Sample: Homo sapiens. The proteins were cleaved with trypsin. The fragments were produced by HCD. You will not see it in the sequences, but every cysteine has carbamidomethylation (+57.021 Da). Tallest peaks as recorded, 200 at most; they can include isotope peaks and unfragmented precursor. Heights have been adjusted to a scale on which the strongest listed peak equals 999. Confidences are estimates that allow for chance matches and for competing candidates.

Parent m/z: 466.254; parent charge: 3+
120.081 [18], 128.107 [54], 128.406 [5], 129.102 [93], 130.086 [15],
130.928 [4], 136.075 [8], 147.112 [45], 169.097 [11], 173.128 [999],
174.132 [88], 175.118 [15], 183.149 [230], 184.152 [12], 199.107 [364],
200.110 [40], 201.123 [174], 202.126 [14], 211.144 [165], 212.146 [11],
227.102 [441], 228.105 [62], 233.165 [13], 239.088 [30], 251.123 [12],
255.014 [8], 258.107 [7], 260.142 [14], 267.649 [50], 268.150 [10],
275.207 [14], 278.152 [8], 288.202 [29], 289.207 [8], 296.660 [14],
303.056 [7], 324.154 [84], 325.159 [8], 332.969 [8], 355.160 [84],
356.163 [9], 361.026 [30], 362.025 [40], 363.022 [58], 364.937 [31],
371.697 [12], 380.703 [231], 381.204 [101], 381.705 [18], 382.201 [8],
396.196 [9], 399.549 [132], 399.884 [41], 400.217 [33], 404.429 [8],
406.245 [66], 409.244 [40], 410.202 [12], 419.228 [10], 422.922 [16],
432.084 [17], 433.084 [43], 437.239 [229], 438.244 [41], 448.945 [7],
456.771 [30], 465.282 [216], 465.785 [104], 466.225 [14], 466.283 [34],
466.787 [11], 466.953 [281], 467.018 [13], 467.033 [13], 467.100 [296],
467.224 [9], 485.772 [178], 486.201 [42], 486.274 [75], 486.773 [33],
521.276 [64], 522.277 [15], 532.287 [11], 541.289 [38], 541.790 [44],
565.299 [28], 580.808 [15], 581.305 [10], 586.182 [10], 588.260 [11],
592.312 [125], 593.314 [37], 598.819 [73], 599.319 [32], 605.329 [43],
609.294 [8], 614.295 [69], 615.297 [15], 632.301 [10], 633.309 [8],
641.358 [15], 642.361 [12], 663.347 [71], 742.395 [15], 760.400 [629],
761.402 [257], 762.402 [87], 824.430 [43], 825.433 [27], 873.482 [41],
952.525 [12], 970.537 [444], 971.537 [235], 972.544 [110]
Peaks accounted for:
y(1) +K: 147.112
y(2) +K: 275.207
y(3) +M: 406.245
y(4) +D: 521.276
y(5) +A: 592.312
y(5)^2: 296.660
y(6) +A: 663.347
y(7) +P: 760.400
y(7)^2: 380.703
y(8) +L: 873.482
y(9) +P: 970.537
y(9)^2: 485.772
y(11)^2 +PE: 598.819
y(11)^3: 399.549
b(2) +SI: 201.123
y(1)-H2O: 129.102
y(1)-NH3: 130.086
y(7)-H2O: 742.395
y(7)-H2O^2: 371.697
y(9)-H2O: 952.525
y(10)-H2O^2: 541.289
a(2): 173.128
internal-PA: 169.097
internal-IP-CO: 183.149
internal-PE-CO: 199.107
internal-IP: 211.144
internal-PE: 227.102
internal-AAD: 258.107
internal-MK: 260.142
internal-PEP: 324.154
internal-PAAD: 355.160
internal-IPEP: 437.239
internal-PAADM: 486.201
internal-PLPAAD: 565.299
internal-PEPLPA: 605.329
internal-PAADMK: 614.295
a(2) isotope: 174.132
internal-IP-CO isotope: 184.152
internal-PE-CO isotope: 200.110
b(2) isotope: 202.126
internal-IP isotope: 212.146
internal-PE isotope: 228.105
internal-PEP isotope: 325.159
internal-PAAD isotope: 356.163
y(7)^2 isotope: 381.204
y(7)^2 2nd isotope: 381.705
y(11)^3 isotope: 399.884
y(11)^3 2nd isotope: 400.217
internal-IPEP isotope: 438.244
y(9)^2 isotope: 486.274
y(9)^2 2nd isotope: 486.773
y(4) isotope: 522.277
y(10)-H2O^2 isotope: 541.790
y(5) isotope: 593.314
y(11)^2 isotope: 599.319
internal-PAADMK isotope: 615.297
y(7) isotope: 761.402
y(7) 2nd isotope: 762.402
y(9) isotope: 971.537
y(9) 2nd isotope: 972.544
Assignment: SIPEPLPAADMKK
P(correct): 99%
Share of listed intensity explained: 79% | Protein match: AT-rich interactive domain-containing protein 5B (ARID5B, Q14865) | Residues: 483-495 | Neutral mass: 1395.740 Da | Stretches of unproven order: S1-I2, P3-E4